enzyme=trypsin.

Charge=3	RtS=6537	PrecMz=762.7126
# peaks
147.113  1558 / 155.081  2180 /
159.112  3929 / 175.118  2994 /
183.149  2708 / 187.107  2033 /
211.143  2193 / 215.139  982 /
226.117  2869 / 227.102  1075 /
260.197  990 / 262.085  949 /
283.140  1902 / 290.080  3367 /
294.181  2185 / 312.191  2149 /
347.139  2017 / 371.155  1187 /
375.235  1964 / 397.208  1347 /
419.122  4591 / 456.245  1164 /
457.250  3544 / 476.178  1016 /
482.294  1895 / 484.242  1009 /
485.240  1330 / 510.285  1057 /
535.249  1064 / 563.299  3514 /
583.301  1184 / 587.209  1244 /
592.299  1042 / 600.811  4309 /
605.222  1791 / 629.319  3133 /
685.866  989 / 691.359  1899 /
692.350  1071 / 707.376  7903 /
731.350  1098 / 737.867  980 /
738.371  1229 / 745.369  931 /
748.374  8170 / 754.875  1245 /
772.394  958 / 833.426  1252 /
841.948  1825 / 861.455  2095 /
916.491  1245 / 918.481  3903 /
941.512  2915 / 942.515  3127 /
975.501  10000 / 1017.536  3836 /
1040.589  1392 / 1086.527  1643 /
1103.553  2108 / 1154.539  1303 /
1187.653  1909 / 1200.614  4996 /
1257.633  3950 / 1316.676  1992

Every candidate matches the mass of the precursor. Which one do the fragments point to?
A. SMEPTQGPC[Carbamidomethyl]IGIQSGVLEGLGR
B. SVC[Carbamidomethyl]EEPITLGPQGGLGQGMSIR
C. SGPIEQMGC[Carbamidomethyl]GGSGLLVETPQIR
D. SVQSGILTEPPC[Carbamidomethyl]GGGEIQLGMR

Candidate B: SVC[Carbamidomethyl]EEPITLGPQGGLGQGMSIR.

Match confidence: 0.99
Fragment assignments: 155.081 (int. GP); 159.112 (a(2)); 175.118 (y(1)); 183.149 (int. PI-28); 187.107 (b(2)); 211.143 (int. PI); 215.139 (int. IT); 226.117 (int. PQ); 227.102 (int. EP); 262.085 (int. C[Carbamidomethyl]E-28); 283.140 (int. GPQ); 290.080 (int. C[Carbamidomethyl]E); 294.181 (int. PIT-18); 312.191 (int. PIT); 347.139 (b(3)); 375.235 (y(3)); 419.122 (int. C[Carbamidomethyl]EE); 476.178 (b(4)); 482.294 (int. PITLG); 563.299 (y(5)); 587.209 (b(5)-18); 592.299 (y(12)-17^2); 600.811 (y(12)^2); 605.222 (b(5)); 629.319 (y(13)^2); 685.866 (y(14)^2); 691.359 (y(6)); 731.350 (y(7)-17); 748.374 (y(7)); 861.455 (y(8)); 918.481 (y(9)); 975.501 (y(10)); 1086.527 (b(10)); 1103.553 (y(11)); 1200.614 (y(12)); 1257.633 (y(13))